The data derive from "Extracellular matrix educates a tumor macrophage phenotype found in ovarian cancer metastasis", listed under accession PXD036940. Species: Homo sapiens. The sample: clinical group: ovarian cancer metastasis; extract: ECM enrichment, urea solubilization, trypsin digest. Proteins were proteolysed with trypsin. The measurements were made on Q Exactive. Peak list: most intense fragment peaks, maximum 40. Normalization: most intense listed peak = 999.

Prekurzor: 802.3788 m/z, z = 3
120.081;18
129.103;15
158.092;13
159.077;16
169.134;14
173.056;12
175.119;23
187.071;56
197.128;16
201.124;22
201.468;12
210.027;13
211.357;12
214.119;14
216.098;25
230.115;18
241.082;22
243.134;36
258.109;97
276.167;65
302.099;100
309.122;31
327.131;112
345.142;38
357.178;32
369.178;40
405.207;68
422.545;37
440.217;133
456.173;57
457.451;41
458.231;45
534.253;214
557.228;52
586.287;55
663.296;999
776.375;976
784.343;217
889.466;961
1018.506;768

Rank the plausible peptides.
DAASLESQLQDTQELLQ[Deamidated]EETR
Probability correct: 99%

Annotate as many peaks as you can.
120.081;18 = ?
129.103;15 = ?
158.092;13 = y1-NH3
159.077;16 = a2
169.134;14 = ?
173.056;12 = ?
175.119;23 = y1
187.071;56 = b2
197.128;16 = ?
201.124;22 = int. SL
201.468;12 = ?
210.027;13 = ?
211.357;12 = ?
214.119;14 = ?
216.098;25 = int. SQ
230.115;18 = a3
241.082;22 = ?
243.134;36 = int. LE
258.109;97 = b3
276.167;65 = y2
302.099;100 = ?
309.122;31 = ?
327.131;112 = b4-H2O
345.142;38 = b4
357.178;32 = int. LQD
369.178;40 = ?
405.207;68 = y3
422.545;37 = ?
440.217;133 = b5-H2O
456.173;57 = ?
457.451;41 = ?
458.231;45 = b5
534.253;214 = y4
557.228;52 = ?
586.287;55 = ?
663.296;999 = y5
776.375;976 = y6
784.343;217 = b8-H2O
889.466;961 = y7
1018.506;768 = y8

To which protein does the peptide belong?
Myosin-10 (MYH10, P35580), residues 1309 to 1329.

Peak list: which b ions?
b2, b3, b4 and b5.